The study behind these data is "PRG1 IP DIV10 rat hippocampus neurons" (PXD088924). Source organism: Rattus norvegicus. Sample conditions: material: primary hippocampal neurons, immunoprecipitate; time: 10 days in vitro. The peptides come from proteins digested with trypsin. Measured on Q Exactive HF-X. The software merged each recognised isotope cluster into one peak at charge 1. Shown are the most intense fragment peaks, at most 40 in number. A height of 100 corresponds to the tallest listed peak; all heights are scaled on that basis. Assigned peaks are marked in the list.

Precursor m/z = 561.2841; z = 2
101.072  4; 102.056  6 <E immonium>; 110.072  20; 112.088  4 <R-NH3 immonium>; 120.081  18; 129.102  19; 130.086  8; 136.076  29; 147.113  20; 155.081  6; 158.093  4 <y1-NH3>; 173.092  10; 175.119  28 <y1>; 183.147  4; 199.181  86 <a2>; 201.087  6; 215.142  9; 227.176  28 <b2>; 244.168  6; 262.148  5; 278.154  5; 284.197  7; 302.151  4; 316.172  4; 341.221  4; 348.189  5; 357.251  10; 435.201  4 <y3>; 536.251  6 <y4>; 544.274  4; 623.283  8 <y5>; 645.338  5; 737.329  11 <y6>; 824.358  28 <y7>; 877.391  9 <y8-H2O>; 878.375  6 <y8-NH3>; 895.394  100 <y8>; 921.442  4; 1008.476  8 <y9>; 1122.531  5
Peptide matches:
- LIASNSTMER 99%
Formula: C45H80N14O17S
Theoretical neutral mass: 1120.5547 Da
Backbone bonds with an ion: 8 of 9
Organism: Rattus norvegicus
Neutral mass: 1120.554 Da
Order not fixed by the main ion series: M8-E9